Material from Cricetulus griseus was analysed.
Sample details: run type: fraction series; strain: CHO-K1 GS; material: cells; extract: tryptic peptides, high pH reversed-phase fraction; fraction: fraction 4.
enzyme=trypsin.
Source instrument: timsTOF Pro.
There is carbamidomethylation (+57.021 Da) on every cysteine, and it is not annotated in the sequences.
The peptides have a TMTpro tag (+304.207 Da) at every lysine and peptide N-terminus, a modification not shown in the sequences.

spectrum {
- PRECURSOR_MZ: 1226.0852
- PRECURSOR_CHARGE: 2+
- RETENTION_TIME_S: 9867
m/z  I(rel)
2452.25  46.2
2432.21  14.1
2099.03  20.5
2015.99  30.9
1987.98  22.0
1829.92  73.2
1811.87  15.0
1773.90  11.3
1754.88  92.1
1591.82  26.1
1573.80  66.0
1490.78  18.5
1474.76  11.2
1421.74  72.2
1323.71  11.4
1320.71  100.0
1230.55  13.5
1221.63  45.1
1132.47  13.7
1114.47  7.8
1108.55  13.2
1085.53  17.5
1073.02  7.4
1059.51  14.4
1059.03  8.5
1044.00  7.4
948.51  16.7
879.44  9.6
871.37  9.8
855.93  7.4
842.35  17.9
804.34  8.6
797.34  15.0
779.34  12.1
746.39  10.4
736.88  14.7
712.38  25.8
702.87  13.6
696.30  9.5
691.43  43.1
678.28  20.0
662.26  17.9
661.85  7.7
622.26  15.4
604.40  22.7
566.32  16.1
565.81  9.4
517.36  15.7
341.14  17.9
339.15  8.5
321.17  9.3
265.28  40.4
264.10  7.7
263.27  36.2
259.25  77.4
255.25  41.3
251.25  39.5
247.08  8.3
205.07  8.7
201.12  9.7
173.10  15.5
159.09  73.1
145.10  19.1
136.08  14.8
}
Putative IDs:
1. LVSSPCCIVTSTYGWTANM (prob. 0.99)
Mods: only the fixed ones
Error: -1.9 ppm
Matched intensity: 51%
Cleavages seen: 12 of 18
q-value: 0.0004
Peak annotations: imm. Y 136.08, imm. W 159.09, int VT 201.12, y2-NH3 247.08, y2 264.10, b2 517.36, b3 604.40, y5 622.26, y6-NH3 662.26, b4 691.43, y7 842.35, b6 948.51, b7 1108.55, y10-NH3 1114.47, b8 1221.63, y11 1230.55, b9 1320.71, b10 1421.74, b11-H2O 1490.78, b12-H2O 1591.82, b13-H2O 1754.88, b14-H2O 1811.87, b14 1829.92, b15 2015.99, b16-H2O 2099.03